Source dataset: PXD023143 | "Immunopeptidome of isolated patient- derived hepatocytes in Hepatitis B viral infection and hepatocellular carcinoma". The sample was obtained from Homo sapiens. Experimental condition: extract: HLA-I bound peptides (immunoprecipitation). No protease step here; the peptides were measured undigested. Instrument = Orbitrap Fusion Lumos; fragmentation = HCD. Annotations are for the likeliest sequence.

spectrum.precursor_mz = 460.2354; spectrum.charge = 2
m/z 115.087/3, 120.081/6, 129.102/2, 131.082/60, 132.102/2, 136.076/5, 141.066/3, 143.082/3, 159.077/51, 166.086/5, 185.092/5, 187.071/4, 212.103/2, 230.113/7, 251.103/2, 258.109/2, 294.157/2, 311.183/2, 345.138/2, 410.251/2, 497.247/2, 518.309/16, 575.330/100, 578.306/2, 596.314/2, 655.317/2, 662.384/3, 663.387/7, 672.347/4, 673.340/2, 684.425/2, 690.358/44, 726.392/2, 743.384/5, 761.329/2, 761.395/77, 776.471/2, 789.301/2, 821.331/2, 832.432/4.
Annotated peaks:
mz,ion
166.086,y1
518.309,y4
575.330,y5
690.358,y6
761.395,y7
832.432,y8
159.077,b2
230.113,b3
345.138,b4
655.317,b7
672.347,y6-H2O
743.384,y7-H2O
141.066,b2-H2O
212.103,b3-H2O
131.082,a2
115.087,int. AA-CO
143.082,int. AA
187.071,int. AD
258.109,int. AAD
311.183,int. GPR
410.251,int. GPRV
120.081,immonium F
First choice: SAADGPRVF
Posterior probability: 99%
Close rivals: none
PTMs: none; Precursor mass error: +0.3 ppm; Share of listed intensity explained: 90%; Backbone bonds with an ion: 7 of 8; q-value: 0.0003; From protein: Phenylalanine--tRNA ligase alpha subunit (FARSA, Q9Y285); Organism: Homo sapiens; Neutral mass: 918.456 Da; Residues whose order the peaks leave open: P6-R7